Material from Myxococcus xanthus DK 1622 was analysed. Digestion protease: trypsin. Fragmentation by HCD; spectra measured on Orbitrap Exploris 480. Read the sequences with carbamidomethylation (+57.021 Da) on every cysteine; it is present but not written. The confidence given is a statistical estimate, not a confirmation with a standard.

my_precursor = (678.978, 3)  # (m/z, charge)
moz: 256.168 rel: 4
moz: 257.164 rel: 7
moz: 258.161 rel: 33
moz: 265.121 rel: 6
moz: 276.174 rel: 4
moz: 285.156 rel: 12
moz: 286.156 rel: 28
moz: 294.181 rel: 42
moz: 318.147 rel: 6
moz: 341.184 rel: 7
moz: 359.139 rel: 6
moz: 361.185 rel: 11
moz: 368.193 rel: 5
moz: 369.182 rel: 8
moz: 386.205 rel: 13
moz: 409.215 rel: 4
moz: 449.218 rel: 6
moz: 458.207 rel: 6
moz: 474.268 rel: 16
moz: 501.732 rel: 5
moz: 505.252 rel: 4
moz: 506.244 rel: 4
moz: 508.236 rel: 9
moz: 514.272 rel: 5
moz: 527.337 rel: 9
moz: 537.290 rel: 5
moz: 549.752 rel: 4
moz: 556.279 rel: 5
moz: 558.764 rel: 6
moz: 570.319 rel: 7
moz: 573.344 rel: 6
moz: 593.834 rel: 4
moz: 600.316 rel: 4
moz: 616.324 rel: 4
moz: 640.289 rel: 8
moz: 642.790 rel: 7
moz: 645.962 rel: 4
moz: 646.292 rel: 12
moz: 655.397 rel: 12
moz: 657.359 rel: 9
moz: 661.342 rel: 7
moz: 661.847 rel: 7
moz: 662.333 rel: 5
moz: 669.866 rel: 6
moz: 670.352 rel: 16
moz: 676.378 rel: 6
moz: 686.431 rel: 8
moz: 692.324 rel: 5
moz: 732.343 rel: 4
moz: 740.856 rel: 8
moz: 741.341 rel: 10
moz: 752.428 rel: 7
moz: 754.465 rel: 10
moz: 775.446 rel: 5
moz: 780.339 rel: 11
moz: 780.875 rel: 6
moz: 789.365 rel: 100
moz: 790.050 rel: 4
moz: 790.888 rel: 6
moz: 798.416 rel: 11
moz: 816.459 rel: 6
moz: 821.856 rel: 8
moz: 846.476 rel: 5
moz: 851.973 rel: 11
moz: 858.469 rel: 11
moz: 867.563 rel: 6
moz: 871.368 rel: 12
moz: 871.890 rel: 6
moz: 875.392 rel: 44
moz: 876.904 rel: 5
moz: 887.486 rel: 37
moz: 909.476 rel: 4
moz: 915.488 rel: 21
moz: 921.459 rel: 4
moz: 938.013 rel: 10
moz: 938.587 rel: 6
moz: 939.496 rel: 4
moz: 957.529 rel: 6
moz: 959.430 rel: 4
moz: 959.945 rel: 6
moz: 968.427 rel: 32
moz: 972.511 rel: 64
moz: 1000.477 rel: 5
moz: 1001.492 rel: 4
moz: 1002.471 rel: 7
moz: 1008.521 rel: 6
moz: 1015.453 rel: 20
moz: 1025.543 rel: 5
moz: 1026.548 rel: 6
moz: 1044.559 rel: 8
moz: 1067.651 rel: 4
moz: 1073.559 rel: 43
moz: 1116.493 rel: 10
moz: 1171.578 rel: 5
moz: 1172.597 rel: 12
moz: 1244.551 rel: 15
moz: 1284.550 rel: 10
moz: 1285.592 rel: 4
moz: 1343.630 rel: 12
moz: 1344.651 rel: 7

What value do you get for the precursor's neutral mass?
That works out to 2033.912 Da: (m/z − 1.00728) × 3.

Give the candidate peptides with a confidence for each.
{"VWGDPHVDESDGGKFDFK": "very high, 99%"}

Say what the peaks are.
789.365 = y14++, 875.392 = y16++, 294.181 = y2+, 258.161 = a2+, 968.427 = y17++, 286.156 = b2+, 1244.551 = y11+, 1343.630 = y12+, 871.368 = b16++, 798.416 = y7+, 359.139 = int(WGD), 458.207 = b4+, 449.218 = int(DPHV), 1000.477 = y9+, 556.279 = y4+, 692.324 = b6+, 276.174 = y2-H2O+, 645.962 = y17+++, 959.430 = y17-H2O++, 409.215 = y3+